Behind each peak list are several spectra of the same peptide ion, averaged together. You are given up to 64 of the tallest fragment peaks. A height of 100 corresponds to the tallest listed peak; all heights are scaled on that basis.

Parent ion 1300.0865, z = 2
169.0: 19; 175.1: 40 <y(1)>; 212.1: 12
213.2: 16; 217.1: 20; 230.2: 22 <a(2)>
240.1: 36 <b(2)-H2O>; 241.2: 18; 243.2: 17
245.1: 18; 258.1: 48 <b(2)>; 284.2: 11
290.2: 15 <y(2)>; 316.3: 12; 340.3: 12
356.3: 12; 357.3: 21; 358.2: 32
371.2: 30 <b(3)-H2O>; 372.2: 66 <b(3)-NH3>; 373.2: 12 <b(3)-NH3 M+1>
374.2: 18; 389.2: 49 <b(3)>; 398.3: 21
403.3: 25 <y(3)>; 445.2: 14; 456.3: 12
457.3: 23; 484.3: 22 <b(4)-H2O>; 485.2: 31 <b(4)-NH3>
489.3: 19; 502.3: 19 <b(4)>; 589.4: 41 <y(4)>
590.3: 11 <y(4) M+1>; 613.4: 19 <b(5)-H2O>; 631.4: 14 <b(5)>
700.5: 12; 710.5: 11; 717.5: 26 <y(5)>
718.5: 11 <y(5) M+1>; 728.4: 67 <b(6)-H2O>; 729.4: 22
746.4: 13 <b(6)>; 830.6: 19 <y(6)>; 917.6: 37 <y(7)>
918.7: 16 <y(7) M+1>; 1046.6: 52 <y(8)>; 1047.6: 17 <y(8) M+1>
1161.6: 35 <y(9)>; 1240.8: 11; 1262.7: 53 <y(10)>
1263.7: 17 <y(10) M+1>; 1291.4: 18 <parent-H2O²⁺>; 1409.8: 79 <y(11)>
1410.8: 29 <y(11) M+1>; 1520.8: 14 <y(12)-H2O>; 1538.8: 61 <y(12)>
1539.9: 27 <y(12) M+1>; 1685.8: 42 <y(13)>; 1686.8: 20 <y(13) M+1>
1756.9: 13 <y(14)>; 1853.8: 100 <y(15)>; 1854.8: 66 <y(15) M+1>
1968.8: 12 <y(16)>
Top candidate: QEMLEDPAFEFTDESLQWIDR
Match confidence: 0.99
Modifications: none
Elemental formula: C115H167N27O40S
Matched intensity: 78%
Order not fixed by the main ion series: Q1-E2

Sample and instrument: The sample under study is from Zea mays. Fragmentation | HCD. Fragment m/z values are accurate only to about 0.5.